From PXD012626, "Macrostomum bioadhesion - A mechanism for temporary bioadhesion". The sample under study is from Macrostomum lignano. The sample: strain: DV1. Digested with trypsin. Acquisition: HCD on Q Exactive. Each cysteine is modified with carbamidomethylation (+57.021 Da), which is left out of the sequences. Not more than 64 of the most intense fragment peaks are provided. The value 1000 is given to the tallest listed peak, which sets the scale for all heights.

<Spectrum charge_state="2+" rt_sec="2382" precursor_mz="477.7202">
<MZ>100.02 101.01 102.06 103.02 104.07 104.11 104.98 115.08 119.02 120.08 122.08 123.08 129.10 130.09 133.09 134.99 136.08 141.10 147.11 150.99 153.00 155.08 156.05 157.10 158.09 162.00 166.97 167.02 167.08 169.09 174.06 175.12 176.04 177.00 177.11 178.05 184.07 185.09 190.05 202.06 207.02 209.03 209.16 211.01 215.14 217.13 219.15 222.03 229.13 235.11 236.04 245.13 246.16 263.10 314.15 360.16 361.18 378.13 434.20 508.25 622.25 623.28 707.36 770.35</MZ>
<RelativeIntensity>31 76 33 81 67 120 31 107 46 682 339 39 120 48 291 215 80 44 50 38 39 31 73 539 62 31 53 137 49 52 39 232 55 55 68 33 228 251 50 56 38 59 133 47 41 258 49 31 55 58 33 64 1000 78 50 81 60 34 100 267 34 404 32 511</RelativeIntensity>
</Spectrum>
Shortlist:
1) SPFDFDAR (prob. 99%)
PTMs: none
Chemical formula: C43H59N11O14
Calculated monoisotopic mass: 953.4243 Da
Precursor mass error: +1.6 ppm
Share of listed intensity explained: 59%
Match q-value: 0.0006
Precursor neutral mass: 953.426 Da
Residues whose order the peaks leave open: none
Annotated peaks:
imm F: 120.08
a2: 157.10
y1-NH3: 158.09
b2-H2O: 167.08
y1: 175.12
b2: 185.09
internal-PF-CO: 217.13
y2-NH3: 229.13
internal-FD-CO: 235.11
internal-PF: 245.13
y2: 246.16
internal-FD: 263.10
b3-H2O: 314.15
internal-PFD: 360.16
y3: 361.18
internal-DFD: 378.13
y7++: 434.20
y4: 508.25
internal-PFDFD: 622.25
y5: 623.28
y6: 770.35